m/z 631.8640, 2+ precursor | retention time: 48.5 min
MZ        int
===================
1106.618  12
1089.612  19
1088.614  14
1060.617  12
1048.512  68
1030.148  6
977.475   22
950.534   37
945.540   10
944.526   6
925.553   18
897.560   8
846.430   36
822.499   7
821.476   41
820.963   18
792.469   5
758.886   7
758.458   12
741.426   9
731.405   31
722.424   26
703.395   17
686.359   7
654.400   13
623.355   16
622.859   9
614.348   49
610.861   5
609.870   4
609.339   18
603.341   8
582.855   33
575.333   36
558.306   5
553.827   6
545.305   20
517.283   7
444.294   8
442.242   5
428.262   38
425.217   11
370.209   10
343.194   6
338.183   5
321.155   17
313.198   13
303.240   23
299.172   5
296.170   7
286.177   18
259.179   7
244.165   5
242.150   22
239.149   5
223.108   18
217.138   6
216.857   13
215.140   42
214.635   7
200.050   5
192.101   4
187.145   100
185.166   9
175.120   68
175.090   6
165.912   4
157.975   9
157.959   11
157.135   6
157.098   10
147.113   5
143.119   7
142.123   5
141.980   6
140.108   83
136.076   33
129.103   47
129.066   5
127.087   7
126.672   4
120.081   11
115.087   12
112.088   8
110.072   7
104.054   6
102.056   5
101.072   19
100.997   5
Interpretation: GVREVLSK[Propionyl]YR [90%]
Modifications: propionylation on K8
Monoisotopic mass: 1261.7143 Da
Precursor error: -0.7 ppm
Share of listed intensity explained: 31%
Protein match: Bystin (BYSL, Q13895)
Protein positions: 187-196
Species: Homo sapiens
Precursor neutral mass: 1261.713 Da
Residues the ladder does not order: G1-V2
Peaks accounted for:
- 175.120: y1
- 129.103: a2
- 950.534: y7
- 136.076: imm(Y)
- 722.424: y5
- 545.305: y8-NH3^2
- 1089.612: y8-NH3
- 925.553: b8
- 609.339: y4
- 321.155: y2-NH3
- 623.355: parent-NH3^2
- 1088.614: b9
- 654.400: b6
- 313.198: b3
- 1060.617: a9
- 425.217: b4-NH3
- 157.098: b2
- 622.859: parent-H2O^2
- 741.426: b7
- 897.560: a8
- 112.088: imm(R-NH3)
- 296.170: b3-NH3
- 553.827: y8^2
- 442.242: b4
- 102.056: imm(E)
- 338.183: y2

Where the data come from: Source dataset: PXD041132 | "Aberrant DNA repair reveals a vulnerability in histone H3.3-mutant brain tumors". The sample was taken from Homo sapiens. Cleavage enzyme: trypsin. Fragment spectra were generated by HCD and measured on Q Exactive HF.